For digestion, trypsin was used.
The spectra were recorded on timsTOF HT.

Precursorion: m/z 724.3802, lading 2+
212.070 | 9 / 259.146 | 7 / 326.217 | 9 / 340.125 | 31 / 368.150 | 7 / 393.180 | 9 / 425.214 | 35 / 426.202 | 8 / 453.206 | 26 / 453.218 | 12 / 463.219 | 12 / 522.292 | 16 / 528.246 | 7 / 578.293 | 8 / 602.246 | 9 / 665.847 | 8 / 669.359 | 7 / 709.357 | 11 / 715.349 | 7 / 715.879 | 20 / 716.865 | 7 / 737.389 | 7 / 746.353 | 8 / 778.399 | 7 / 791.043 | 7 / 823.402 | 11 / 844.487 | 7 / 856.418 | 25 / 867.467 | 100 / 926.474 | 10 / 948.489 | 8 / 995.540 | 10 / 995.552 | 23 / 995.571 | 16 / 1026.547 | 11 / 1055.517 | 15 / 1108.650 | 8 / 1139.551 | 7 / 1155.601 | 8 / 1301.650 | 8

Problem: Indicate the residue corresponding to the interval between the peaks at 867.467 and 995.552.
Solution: The residue matching the gap of 128.085 is lysine (K), residue mass 128.095.

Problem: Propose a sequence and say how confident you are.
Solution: (-17.03)-QNNIKPTFVFEK
Confidence in the match: very high, 99%

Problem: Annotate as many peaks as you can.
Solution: {"y4": 522.29, "y5": 669.36, "y7": 867.47, "y8": 995.55, "y9": 1108.65, "b3": 340.13, "b4": 453.21, "b8": 926.47, "b11": 1301.65, "b10-NH3": 1155.60, "b10-NH3++": 578.29, "a4": 425.21, "parent-NH3++": 715.88}

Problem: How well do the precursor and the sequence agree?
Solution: With a calculated m/z of 724.3826, the error comes to -3.4 ppm.

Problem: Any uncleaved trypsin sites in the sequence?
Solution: It has none.

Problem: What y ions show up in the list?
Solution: y4, y5, y7, y8 and y9.